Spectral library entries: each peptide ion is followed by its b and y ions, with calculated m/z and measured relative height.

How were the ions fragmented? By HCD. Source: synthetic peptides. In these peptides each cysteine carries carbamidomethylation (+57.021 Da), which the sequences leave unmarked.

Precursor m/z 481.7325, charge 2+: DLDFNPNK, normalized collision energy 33
147.113,8.0 (y_1)
229.118,31.2 (b_2)
261.156,11.7 (y_2)
344.145,14.4 (b_3)
358.208,100.0 (y_3)
472.251,18.7 (y_4)
619.320,25.2 (y_5)
734.347,75.5 (y_6)
847.431,0.7 (y_7)

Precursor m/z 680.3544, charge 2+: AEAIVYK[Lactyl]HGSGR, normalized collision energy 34
175.119,7.6 (y_1)
201.087,53.9 (b_2)
232.140,3.8 (y_2)
272.124,90.4 (b_3)
319.172,3.4 (y_3)
357.188,6.5 (y_6++)
376.194,24.6 (y_4)
385.208,19.4 (b_4)
438.720,13.9 (y_7++)
484.277,5.5 (b_5)
488.254,19.2 (y_8++)
513.253,49.5 (y_5)
544.796,7.3 (y_9++)
580.315,9.6 (y_10++)
713.369,34.0 (y_6)
876.432,98.8 (y_7)
975.501,100.0 (y_8)
1088.585,17.3 (y_9)
1159.622,20.5 (y_10)

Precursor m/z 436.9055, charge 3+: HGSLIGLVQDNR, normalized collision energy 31
145.085,3.0 (y_2++)
175.119,100.0 (y_1)
195.088,5.5 (b_2)
254.648,2.8 (b_5++)
282.120,5.8 (b_3)
289.162,35.5 (y_2)
316.162,19.9 (y_5++)
339.700,32.6 (b_7++)
395.204,39.8 (b_4)
401.214,16.2 (y_7++)
404.189,25.5 (y_3)
508.288,10.3 (b_5)
532.247,83.1 (y_4)
557.814,2.7 (y_10++)
565.309,56.5 (b_6)
631.316,31.9 (y_5)
678.393,66.3 (b_7)
744.400,4.2 (y_6)
777.462,3.4 (b_8)
801.421,8.3 (y_7)

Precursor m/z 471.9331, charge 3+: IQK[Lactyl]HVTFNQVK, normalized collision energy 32
147.113,100.0 (y_1)
242.150,33.0 (b_2)
246.181,25.6 (y_2)
339.700,4.8 (b_5++)
368.703,2.3 (y_6++)
418.237,1.1 (y_7++)
442.266,14.8 (b_3)
486.767,56.3 (y_8++)
488.283,27.5 (y_4)
520.780,19.7 (b_8++)
579.325,22.9 (b_4)
584.809,1.9 (b_9++)
586.825,76.6 (y_9++)
635.351,47.4 (y_5)
650.854,43.0 (y_10++)
678.393,6.8 (b_5)
736.399,86.8 (y_6)
779.441,7.2 (b_6)
835.467,47.7 (y_7)
926.509,4.9 (b_7)
972.526,30.3 (y_8)
1040.552,9.7 (b_8)
1168.611,7.5 (b_9)

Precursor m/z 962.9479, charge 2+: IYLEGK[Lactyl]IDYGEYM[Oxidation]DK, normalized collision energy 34
147.113,17.0 (y_1)
262.140,10.3 (y_2)
277.155,100.0 (b_2)
390.239,10.2 (b_3)
409.175,15.1 (y_3)
572.238,23.3 (y_4)
701.281,4.0 (y_5)
758.303,20.4 (y_6)
776.419,4.0 (b_6)
921.366,14.2 (y_7)
1036.393,21.9 (y_8)
1149.477,9.8 (y_9)
1406.614,4.9 (y_11)

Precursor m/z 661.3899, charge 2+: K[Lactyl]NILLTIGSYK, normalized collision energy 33
147.113,10.5 (y_1)
310.176,12.2 (y_2)
315.166,100.0 (b_2)
397.208,13.2 (y_3)
428.250,70.2 (b_3)
454.230,41.7 (y_4)
541.334,7.6 (b_4)
567.314,25.2 (y_5)
654.419,2.1 (b_5)
668.361,53.7 (y_6)
755.466,2.3 (b_6)
781.445,70.4 (y_7)
894.529,81.6 (y_8)
1007.614,54.3 (y_9)
1121.656,26.8 (y_10)

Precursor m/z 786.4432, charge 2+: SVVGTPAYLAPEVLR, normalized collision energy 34
175.119,65.4 (y_1)
187.108,27.1 (b_2)
286.176,6.0 (b_3)
343.198,33.5 (b_4)
387.271,6.7 (y_3)
541.298,6.9 (b_6)
613.367,22.9 (y_5)
615.348,8.3 (y_11++)
684.404,22.8 (y_6)
797.488,19.4 (y_7)
960.551,28.9 (y_8)
1031.588,22.8 (y_9)
1128.641,100.0 (y_10)
1229.689,47.5 (y_11)
1286.710,19.2 (y_12)

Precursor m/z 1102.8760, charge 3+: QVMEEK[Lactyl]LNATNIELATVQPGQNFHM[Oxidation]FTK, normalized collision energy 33
147.113,9.6 (y_1)
228.134,37.1 (b_2)
248.160,5.0 (y_2)
359.175,10.4 (b_3)
395.229,9.9 (y_3)
488.217,7.9 (b_4)
542.264,10.0 (y_4)
608.798,8.3 (b_10++)
611.787,26.2 (y_10++)
617.260,8.5 (b_5)
679.323,15.5 (y_5)
722.361,15.5 (b_12++)
817.376,10.9 (b_6)
826.392,7.8 (y_6)
930.460,15.5 (b_7)
940.435,5.2 (y_7)
1044.503,10.0 (b_8)
1068.493,8.5 (y_8)
1115.540,8.7 (b_9)
1125.515,9.8 (y_9)
1216.588,8.1 (b_10)
1222.567,100.0 (y_10)
1330.631,5.3 (b_11)
1350.626,6.9 (y_11)
1449.694,10.0 (y_12)
1550.742,14.1 (y_13)
1621.779,7.6 (y_14)

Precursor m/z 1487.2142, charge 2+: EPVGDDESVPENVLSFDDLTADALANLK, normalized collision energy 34
147.113,26.4 (y_1)
227.103,36.5 (b_2)
374.240,48.9 (y_3)
445.277,67.2 (y_4)
558.361,23.5 (y_5)
613.246,57.8 (b_6)
629.398,88.0 (y_6)
742.289,18.0 (b_7)
744.425,53.8 (y_7)
815.462,43.7 (y_8)
829.321,45.3 (b_8)
916.510,75.0 (y_9)
928.389,62.4 (b_9)
1029.594,58.5 (y_10)
1144.621,47.7 (y_11)
1259.648,55.2 (y_12)
1406.716,54.3 (y_13)
1493.748,100.0 (y_14)
1606.832,67.9 (y_15)
1705.901,18.3 (y_16)

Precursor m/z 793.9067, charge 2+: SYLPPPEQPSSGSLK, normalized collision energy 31
147.113,8.1 (y_1)
251.103,28.5 (b_2)
260.197,1.9 (y_2)
364.187,5.8 (b_3)
461.239,1.4 (b_4)
466.738,0.8 (y_9++)
491.282,0.6 (y_5)
515.264,15.2 (y_10++)
563.791,62.3 (y_11++)
612.317,100.0 (y_12++)
668.859,0.2 (y_13++)
675.367,16.2 (y_7)
784.388,2.5 (b_7)
803.426,3.4 (y_8)
932.468,1.2 (y_9)
1029.521,25.8 (y_10)
1126.574,27.7 (y_11)
1223.627,23.8 (y_12)
1336.711,1.3 (y_13)